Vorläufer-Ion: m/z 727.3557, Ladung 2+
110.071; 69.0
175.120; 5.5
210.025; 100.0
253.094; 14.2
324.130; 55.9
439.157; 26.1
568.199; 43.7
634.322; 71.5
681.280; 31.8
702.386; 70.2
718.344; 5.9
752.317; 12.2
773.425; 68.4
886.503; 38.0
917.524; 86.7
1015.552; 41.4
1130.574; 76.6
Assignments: [(175.120, "y1 +R"), (702.386, "y7"), (773.425, "y8 +A"), (886.503, "y9 +L"), (1015.552, "y10 +E"), (1130.574, "y11 +D"), (634.322, "y12(2+) +H"), (324.130, "b3 +DAH"), (439.157, "b4 +D"), (568.199, "b5 +E"), (681.280, "b6 +L"), (752.317, "b7 +A"), (718.344, "prec-H2O(2+)"), (253.094, "HD internal"), (110.071, "H immonium")]
Ranking:
#1 DAHDELAGALAQSR	0.99
Mods: none | Chemical formula: C59H96N20O23 | Cleavages seen: 7 of 13 | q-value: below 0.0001 | Source protein: Chromosome partitioning protein ParA (PP_0693, Q88Q05) | Taxon: Pseudomonas putida | Residues the ladder does not order: D1-A2, G8-S13

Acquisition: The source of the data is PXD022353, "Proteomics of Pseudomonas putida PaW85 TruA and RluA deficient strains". Sample species: Pseudomonas putida KT2440. Conditions of this sample: strain: PaW85 (KT2440 isogenic); material: whole cells; genotype: rluA deletion; medium: M9 glucose + casamino acids; time: mid-log phase. The proteins were cleaved with trypsin. Spectra were acquired on LTQ Orbitrap XL.